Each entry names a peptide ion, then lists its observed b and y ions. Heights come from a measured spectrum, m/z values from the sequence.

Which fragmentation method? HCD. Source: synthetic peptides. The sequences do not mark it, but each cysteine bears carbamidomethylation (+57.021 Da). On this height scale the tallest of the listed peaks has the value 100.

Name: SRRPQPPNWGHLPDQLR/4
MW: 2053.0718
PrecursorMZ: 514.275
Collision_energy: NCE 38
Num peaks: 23
175.1190 23 y1+
244.1404 2 b2+
288.2030 2 y2+
313.1801 2 b5++
314.6743 8 y5++
361.7065 2 b6++
400.2415 3 b3+
416.2616 23 y3+
438.5585 4 b11+++
467.2543 19 b8++
468.2565 2 y8++
476.2532 2 b12+++
531.2885 13 y4+
560.2939 9 b9++
561.2961 2 y9++
588.8047 100 b10++
625.3528 3 b5+
627.3273 2 b16+++
628.3413 82 y5+
657.3342 20 b11++
741.4254 10 y6+
933.5013 2 b8+
1176.6021 2 b10+

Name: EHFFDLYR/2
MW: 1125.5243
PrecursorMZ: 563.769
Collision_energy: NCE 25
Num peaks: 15
175.1190 6 y1+
267.1088 61 b2+
338.1823 6 y2+
414.1772 22 b3+
430.7187 1 y6++
451.2664 19 y3+
499.2481 34 y7++
561.2456 3 b4+
566.2933 23 y4+
676.2725 4 b5+
713.3617 51 y5+
789.3566 2 b6+
860.4301 100 y6+
952.4199 1 b7+
997.4890 1 y7+

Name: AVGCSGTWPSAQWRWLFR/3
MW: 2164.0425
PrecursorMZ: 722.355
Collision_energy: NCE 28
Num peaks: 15
171.1128 20 b2+
175.1190 5 y1+
228.1343 7 b3+
388.1649 4 b4+
475.1969 1 b5+
581.8171 1 y8++
625.3331 3 y9++
673.8594 51 y10++
766.8991 27 y11++
817.4230 16 y12++
819.3454 1 b8+
845.9337 41 y13++
889.4497 74 y14++
969.4650 12 y15++
997.9758 100 y16++